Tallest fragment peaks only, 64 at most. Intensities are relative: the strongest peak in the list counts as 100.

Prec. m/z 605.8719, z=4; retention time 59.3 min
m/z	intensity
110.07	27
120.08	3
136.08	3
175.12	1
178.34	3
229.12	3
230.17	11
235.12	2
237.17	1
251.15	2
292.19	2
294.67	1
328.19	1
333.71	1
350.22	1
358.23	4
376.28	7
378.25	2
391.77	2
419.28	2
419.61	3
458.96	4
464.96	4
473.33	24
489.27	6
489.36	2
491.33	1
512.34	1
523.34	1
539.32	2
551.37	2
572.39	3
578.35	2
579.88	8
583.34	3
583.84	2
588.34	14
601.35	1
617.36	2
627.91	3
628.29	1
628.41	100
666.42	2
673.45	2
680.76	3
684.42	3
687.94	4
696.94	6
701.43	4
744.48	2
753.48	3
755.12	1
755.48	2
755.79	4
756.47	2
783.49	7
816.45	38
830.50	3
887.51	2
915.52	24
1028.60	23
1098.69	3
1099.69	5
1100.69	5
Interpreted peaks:
376.28,y1
473.33,y2
237.17,y2++
572.39,y3
673.45,y4
744.48,y5
551.37,y6++
579.88,y7++
628.41,y8++
419.28,y8+++
696.94,y9++
464.96,y9+++
753.48,y10++
358.23,b1
489.27,b2
588.34,b3
701.43,b4
816.45,b5
915.52,b6
1028.60,b7
687.94,y9-H2O++
229.12,int. ID
235.12,int. HP
251.15,int. LH
328.19,int. VID
350.22,int. VLH
512.34,int. PGK(+229.16)
684.42,int. PGK(+229.16)AT
783.49,int. PGK(+229.16)ATV
110.07,H immonium
230.17,cleaved tag
419.61,y8+++ isotope
Ranking:
1. (+229.16)-QMVIDVLHPGK(+229.16)ATVPK(+229.16) | confident, 99%
Molecular formula: C102[13C]12H193N24[15N]3O27S
Intensity explained: 82%
Bond coverage: 15 of 15
Source protein: Small ribosomal subunit protein eS24 (RPS24, P62847)
Order taken from the database: none

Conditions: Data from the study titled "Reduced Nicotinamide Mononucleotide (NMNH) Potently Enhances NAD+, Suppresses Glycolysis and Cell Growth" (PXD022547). The sample was sourced from Homo sapiens. The sample: material: cultured cells. Enzyme: trypsin. Spectra from Orbitrap Fusion Lumos, fragmentation method HCD.